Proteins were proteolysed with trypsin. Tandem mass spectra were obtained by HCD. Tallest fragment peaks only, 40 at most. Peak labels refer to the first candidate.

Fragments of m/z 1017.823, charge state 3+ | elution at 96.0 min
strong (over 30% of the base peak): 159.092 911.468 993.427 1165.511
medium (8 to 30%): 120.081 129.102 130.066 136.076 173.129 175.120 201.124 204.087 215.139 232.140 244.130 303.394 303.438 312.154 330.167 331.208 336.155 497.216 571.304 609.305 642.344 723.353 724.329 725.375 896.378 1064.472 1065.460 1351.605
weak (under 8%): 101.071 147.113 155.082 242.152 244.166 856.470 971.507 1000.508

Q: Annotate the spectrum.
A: 175.120 = y(1) +R, 232.140 = y(2) +G, 331.208 = y(3) +V, 609.305 = y(5) +YD, 724.329 = y(6) +D, 896.378 = y(8) +GD, 993.427 = y(9) +P, 497.216 = y(9)++, 1064.472 = y(10) +A, 1165.511 = y(11) +T, 1351.605 = y(12) +W, 215.139 = b(2) +IT, 330.167 = b(3) +D, 571.304 = b(5) +LQ, 642.344 = b(6) +A, 856.470 = b(8) +TL, 971.507 = b(9) +D, 312.154 = b(3)-H2O, 725.375 = b(7)-H2O, 155.082 = internal-PG, 173.129 = internal-IS-CO, 201.124 = internal-IS, 242.152 = internal-LQ, 101.071 = imm Q, 136.076 = imm Y, 159.092 = imm W

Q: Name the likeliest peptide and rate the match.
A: {"ITDLQATLDGEEISLTWTAPGDDYDVGR": 0.99}

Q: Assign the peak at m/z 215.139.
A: That peak, m/z 215.139, is b(2): the first 2 residues (IT), charge 1+.

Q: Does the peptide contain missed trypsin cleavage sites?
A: None were missed.